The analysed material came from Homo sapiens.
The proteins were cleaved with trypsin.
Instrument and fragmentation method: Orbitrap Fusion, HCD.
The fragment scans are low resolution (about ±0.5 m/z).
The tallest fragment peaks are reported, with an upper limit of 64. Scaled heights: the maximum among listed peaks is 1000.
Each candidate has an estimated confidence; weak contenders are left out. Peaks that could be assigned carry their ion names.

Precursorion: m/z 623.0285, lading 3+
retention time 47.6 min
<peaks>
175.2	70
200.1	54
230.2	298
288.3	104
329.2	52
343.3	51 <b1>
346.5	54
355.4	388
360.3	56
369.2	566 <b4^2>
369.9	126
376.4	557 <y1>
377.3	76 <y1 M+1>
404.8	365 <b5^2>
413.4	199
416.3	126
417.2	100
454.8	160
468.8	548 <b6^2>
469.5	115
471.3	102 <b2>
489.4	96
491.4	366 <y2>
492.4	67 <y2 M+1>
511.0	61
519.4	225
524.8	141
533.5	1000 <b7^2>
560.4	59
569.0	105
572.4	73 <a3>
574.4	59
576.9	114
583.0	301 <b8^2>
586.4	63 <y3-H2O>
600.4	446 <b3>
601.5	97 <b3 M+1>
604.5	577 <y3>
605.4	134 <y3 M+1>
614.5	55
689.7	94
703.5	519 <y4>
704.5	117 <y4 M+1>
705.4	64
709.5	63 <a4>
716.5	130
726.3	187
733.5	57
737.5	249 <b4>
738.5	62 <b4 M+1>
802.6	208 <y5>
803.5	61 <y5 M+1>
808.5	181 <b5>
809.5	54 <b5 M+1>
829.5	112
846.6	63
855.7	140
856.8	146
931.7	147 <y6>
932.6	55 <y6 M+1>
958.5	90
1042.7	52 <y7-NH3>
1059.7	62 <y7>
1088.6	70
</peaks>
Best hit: [TMT6plex]-LQEHAQEVVLDK[TMT6plex]
P(correct): 99%
Could also be: none in contention
Mods: a TMT 6/10/11-plex tag on the N-terminus and a TMT 6/10/11-plex tag on K12 | Error: +1.1 ppm | Bonds covered: 11 of 11 | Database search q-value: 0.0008 | Protein's organism: Homo sapiens | Measured neutral mass: 1866.064 Da | Termini: one end was not made by the enzyme